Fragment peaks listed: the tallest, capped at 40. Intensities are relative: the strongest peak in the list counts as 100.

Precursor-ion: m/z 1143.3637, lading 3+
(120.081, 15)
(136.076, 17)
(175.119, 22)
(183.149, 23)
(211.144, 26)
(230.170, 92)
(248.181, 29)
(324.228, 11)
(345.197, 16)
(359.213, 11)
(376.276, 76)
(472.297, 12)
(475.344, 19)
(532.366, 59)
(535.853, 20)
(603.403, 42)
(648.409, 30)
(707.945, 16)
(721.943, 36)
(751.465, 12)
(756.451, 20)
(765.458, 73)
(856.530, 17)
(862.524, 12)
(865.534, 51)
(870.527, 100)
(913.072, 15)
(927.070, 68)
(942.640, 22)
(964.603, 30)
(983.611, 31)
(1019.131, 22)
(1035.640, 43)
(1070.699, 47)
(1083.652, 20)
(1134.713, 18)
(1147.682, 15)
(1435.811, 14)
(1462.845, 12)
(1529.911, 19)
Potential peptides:
* [TMT6plex]-ELLK[TMT6plex]QPQFSPLILAEQVAVVYAGVK[TMT6plex]: confident
Modifications: a TMT 6/10/11-plex tag on the N-terminus, a TMT 6/10/11-plex tag on K4 and a TMT 6/10/11-plex tag on K25; Precursor error: +6.7 ppm; Explained intensity: 88%; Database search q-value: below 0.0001; Neutral mass: 3427.069 Da; Order taken from the database: L3-K4, P6-Q7, P10-L11, V20-Y21
Matched peaks: 120.08 -> imm(F), 136.08 -> imm(Y), 183.15 -> int. PL-CO, 211.14 -> int. PL, 230.17 -> intact tag, 324.23 -> int. PLI, 359.21 -> b1, 376.28 -> y1, 472.30 -> b2, 475.34 -> y2, 532.37 -> y3, 535.85 -> b5^2, 603.40 -> y4, 648.41 -> b7^2, 721.94 -> b8^2, 756.45 -> b9-H2O^2, 765.46 -> b9^2, 865.53 -> y6, 870.53 -> b11^2, 927.07 -> b12^2, 942.64 -> b4, 964.60 -> y7, 983.61 -> b13^2, 1019.13 -> b14^2, 1035.64 -> y8, 1070.70 -> b5, 1083.65 -> b15^2, 1134.71 -> y9, 1147.68 -> b16^2, 1462.85 -> y12, 1529.91 -> b9

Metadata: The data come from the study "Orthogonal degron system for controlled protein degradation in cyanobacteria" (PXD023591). Organism: Synechococcus elongatus PCC 7942 = FACHB-805. The sample: strain: PCC 7942; method: TMT labelling, nanoLC-MS/MS Q Exactive HF-X, HCD DDA; mixed conditions: uninduced, 2 h induced, 4 h induced degron system (3 replicates each). Enzyme: trypsin.